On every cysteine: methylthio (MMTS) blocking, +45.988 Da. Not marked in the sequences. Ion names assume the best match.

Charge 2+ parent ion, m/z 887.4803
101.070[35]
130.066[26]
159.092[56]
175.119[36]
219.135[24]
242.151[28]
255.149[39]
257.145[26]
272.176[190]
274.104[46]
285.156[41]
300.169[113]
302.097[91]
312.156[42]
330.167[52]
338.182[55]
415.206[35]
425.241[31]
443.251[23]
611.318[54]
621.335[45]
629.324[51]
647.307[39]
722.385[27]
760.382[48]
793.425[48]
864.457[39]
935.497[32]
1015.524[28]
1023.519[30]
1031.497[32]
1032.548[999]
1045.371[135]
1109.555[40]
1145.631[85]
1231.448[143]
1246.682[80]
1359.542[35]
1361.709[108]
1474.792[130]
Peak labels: y1 +R = 175.119, y5 = 621.335, y6 +T = 722.385, y7 +A = 793.425, y8 +A = 864.457, y9 +A = 935.497, y10 +P = 1032.548, y11 +L = 1145.631, y12 +T = 1246.682, y13 +D = 1361.709, y14 +L = 1474.792, b2 +WI = 300.169, b5 +LDT = 629.324, y10-NH3 = 1015.524, b5-H2O = 611.318, a2 = 272.176, int(LDT-H2O) = 312.156, int(LDT) = 330.167, int(ILDT) = 443.251, W immonium = 159.092
Interpretation: WILDTLPAAATPTTFR (almost certain, 99%)
Elemental formula: C83H128N20O23
Precursor error: -0.0 ppm
Share of listed intensity explained: 70%
Backbone bonds with an ion: 11 of 15
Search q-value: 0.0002
Observed mass: 1772.946 Da
Stretches of unproven order: W1-I2, P12-F15

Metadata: Source organism: Acipenser baerii. The enzyme used for digestion was trypsin. Acquisition instrument: Orbitrap Exploris 480.